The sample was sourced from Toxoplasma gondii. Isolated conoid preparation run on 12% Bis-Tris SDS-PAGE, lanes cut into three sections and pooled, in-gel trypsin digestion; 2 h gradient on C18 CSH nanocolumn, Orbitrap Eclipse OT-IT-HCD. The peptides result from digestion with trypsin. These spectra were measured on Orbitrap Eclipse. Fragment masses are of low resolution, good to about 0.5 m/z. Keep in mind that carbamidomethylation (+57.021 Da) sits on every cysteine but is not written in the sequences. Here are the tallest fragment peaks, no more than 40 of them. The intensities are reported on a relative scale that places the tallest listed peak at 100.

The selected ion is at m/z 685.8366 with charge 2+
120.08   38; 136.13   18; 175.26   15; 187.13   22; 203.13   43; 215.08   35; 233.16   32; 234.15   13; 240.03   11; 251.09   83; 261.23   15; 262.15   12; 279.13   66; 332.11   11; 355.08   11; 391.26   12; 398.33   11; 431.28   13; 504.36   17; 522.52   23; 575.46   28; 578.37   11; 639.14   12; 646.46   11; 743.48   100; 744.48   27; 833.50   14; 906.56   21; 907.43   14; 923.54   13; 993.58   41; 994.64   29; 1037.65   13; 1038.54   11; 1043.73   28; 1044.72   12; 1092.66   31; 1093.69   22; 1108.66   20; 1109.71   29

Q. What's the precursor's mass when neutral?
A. Neutral mass: 1369.659 Da; formula: (m/z − 1.00728) × 2.

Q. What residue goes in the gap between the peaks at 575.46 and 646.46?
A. Here the gap is 71.00, a match for alanine (A) with its residue mass of 71.04.

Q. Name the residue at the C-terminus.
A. K, that is, lysine.

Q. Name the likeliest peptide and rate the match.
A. FMVSYPAALDEK, probability 0.99

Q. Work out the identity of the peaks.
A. 136.13 imm. Y; 251.09 a2+; 261.23 b2-H2O+; 279.13 b2+; 391.26 y3+; 504.36 y4+; 575.46 y5+; 646.46 y6+; 743.48 y7+; 744.48 y7+ M+1; 906.56 y8+; 907.43 y8+ M+1; 993.58 y9+; 994.64 y9+ M+1; 1092.66 y10+; 1093.69 y10+ M+1

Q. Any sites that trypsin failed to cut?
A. No missed cleavages.

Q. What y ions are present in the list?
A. y3, y4, y5, y6, y7, y8, y9 and y10.

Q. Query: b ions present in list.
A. b2.